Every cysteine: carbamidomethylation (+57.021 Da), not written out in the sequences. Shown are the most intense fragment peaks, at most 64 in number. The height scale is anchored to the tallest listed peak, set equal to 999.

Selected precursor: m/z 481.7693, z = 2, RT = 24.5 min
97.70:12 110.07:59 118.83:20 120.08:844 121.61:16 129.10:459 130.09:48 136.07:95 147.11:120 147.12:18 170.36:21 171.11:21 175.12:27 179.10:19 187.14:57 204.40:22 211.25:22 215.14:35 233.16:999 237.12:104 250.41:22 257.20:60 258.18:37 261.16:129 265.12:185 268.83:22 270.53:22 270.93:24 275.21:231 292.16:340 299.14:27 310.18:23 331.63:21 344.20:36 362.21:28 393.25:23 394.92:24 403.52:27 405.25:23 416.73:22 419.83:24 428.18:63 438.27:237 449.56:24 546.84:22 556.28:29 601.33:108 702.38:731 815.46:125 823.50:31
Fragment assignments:
147.11,y1 +K
275.21,y2 +K
438.27,y3 +Y
601.33,y4 +Y
702.38,y5 +T
815.46,y6 +I
261.16,b2 +FI
362.21,b3 +T
129.10,y1-H2O
130.09,y1-NH3
257.20,y2-H2O
258.18,y2-NH3
344.20,b3-H2O
233.16,a2
187.14,int(IT-CO)
215.14,int(IT)
237.12,int(TY-CO)
265.12,int(TY)
292.16,int(YK)
428.18,int(TYY)
556.28,int(TYYK)
120.08,imm(F)
136.07,imm(Y)
Possible sequences: {"FITYYKK": "99%"}
Modifications: none
Molecular formula: C49H71N9O11
Monoisotopic mass: 961.5273 Da
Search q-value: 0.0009
Protein: RNA helicase (Fjoh_2402, A5FH88)
Order not fixed by the main ion series: none

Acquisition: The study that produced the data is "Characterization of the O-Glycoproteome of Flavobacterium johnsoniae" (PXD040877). This sample is of Flavobacterium johnsoniae UW101 origin. The sample: strain: UW101; extract: SDS-PAGE gel bands, trypsin digest. The peptides come from proteins digested with trypsin. Instrument for these spectra: Orbitrap Fusion Lumos.